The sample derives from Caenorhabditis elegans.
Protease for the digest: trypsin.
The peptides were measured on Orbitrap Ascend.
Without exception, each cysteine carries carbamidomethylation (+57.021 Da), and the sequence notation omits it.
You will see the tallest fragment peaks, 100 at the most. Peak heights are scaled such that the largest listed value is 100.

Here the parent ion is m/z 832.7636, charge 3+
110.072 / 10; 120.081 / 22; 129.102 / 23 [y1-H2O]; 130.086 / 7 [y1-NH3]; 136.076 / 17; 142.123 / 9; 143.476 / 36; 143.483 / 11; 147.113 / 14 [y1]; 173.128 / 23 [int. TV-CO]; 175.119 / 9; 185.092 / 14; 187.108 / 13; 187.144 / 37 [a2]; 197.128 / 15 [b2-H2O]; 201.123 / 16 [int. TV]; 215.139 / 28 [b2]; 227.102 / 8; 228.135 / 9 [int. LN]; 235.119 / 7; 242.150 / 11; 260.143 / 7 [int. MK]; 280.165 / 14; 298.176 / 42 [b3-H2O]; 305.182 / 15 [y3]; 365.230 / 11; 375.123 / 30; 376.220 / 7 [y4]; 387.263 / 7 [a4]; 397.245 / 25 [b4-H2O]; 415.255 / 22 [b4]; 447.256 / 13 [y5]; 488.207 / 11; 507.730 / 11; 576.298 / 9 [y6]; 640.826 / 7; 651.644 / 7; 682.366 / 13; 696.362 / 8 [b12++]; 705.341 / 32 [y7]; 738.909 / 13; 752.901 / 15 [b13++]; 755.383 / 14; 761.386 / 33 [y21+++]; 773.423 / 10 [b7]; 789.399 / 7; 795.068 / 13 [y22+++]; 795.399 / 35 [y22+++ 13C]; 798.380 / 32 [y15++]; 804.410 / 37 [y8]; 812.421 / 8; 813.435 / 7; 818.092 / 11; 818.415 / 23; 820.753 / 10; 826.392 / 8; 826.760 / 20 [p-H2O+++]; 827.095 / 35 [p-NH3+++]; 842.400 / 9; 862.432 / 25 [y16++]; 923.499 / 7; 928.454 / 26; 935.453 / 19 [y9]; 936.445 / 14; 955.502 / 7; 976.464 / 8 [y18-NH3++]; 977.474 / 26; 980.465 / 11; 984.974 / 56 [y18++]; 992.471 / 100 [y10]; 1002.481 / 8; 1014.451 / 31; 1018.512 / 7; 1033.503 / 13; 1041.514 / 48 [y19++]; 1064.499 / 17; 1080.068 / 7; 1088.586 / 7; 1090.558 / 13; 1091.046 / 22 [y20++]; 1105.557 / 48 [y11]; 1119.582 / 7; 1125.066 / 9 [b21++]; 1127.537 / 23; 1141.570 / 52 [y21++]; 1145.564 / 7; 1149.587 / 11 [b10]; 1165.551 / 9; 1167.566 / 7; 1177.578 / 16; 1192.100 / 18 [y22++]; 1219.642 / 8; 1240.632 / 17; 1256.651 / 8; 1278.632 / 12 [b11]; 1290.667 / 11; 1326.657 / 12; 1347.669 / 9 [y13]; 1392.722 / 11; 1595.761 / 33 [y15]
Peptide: ITTVLNMKPEEILGMVEEAAGTK and a sodium ion in place of a proton (+21.982 Da), position not fixed by the fragments - 0.90
Protein match: Mitotic chromosome and X-chromosome-associated protein mix-1 (mix-1, Q09591) | Residues: 151-173 | Precursor neutral mass: 2495.269 Da